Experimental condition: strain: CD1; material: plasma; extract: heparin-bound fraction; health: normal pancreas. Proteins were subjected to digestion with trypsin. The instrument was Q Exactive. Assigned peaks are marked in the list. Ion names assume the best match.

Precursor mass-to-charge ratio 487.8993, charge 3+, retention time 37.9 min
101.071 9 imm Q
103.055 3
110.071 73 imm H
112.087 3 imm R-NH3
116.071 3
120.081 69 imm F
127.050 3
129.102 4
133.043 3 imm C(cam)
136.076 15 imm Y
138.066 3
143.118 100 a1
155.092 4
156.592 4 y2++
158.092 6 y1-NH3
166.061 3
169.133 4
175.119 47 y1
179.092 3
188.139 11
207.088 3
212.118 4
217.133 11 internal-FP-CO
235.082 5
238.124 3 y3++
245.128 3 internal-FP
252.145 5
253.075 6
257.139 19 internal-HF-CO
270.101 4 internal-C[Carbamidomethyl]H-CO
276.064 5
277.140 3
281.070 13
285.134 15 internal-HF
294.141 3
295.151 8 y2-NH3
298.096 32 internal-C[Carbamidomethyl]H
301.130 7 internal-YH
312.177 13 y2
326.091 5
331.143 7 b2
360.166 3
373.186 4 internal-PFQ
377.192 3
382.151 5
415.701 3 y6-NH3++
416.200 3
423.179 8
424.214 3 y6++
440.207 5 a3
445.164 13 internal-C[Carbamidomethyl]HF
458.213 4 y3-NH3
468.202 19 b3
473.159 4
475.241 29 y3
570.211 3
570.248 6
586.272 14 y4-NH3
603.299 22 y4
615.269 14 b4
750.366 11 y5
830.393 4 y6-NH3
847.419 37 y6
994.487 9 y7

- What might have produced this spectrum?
  [Carbamidomethyl]-LC[Carbamidomethyl]HFPFQYHR
ID confidence: 85%

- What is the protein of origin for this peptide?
  Coagulation factor XII (F12, Q80YC5), residues 46 to 55.